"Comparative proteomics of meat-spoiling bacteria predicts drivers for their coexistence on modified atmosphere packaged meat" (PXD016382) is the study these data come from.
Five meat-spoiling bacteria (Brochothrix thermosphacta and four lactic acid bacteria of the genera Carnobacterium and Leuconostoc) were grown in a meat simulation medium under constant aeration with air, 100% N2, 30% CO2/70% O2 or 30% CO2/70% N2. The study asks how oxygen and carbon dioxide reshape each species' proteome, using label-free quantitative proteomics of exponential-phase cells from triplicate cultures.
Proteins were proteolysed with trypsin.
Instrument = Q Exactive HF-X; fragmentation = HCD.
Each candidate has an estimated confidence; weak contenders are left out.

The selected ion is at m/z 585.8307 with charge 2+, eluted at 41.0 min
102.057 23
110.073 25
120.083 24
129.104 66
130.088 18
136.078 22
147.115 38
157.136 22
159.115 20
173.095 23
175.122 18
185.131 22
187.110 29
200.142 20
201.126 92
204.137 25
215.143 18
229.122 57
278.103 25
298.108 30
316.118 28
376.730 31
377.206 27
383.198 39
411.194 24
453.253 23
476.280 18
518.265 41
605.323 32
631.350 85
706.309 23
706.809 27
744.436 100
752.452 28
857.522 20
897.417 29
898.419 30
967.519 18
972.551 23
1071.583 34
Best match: VSH[Oxidation]LIEVTEK
Confidence in the match: favoured, 75%
Identified fragments:
102.057 23 imm. E
110.073 25 imm. H
120.083 24 ?
129.104 66 y1-H2O
130.088 18 y1-NH3
136.078 22 ?
147.115 38 y1
157.136 22 ?
159.115 20 a2
173.095 23 ?
175.122 18 ?
185.131 22 ?
187.110 29 b2
200.142 20 ?
201.126 92 ?
204.137 25 ?
215.143 18 ?
229.122 57 ?
278.103 25 ?
298.108 30 ?
316.118 28 ?
376.730 31 ?
377.206 27 y3
383.198 39 ?
411.194 24 ?
453.253 23 b4
476.280 18 y4
518.265 41 ?
605.323 32 y5
631.350 85 ?
706.309 23 ?
706.809 27 ?
744.436 100 ?
752.452 28 ?
857.522 20 ?
897.417 29 ?
898.419 30 ?
967.519 18 y8-NH3
972.551 23 ?
1071.583 34 y9